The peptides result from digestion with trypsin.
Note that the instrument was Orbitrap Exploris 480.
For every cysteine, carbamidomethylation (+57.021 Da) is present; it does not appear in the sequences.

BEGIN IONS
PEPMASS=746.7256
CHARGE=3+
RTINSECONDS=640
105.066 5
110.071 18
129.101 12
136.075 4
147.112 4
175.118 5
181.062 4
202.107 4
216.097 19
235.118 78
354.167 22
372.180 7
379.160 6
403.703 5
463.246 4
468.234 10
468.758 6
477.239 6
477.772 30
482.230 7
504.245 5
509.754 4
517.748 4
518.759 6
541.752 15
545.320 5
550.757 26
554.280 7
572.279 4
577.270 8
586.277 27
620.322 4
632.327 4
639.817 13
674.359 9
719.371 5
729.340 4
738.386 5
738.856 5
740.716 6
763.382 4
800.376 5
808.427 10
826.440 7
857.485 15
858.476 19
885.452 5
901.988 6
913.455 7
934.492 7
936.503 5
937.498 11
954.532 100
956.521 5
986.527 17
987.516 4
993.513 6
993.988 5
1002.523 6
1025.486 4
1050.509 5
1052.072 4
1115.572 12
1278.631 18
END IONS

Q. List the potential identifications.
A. {"HPHPHLSFM[Oxidation]AIPPKKNQDK": "very high"}

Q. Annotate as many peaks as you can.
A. y1 147.112 | y4 504.245 | y5 632.327 | y7 857.485 | y8 954.532 | y8++ 477.772 | y17++ 1002.523 | b2 235.118 | b3 372.180 | b6 719.371 | b7++ 403.703 | b8++ 477.239 | b9++ 550.757 | b10++ 586.277 | y1-H2O 129.101 | y8-NH3 937.498 | y8-H2O++ 468.758 | y14-NH3++ 808.427 | y17-H2O++ 993.513 | b3-H2O 354.167 | b8-H2O++ 468.234 | b9-H2O++ 541.752 | b10-H2O++ 577.270 | prec-H2O+++ 740.716 | internal PHLSFM[Oxidation] 729.340 | Imm-H 110.071
Probably co-isolated: SQYEQLAEQNRK, 2+, precursor 747.37. Ions: b2 216.097 | b3 379.160 | y5 674.359 | y7 858.476 | y9 1115.572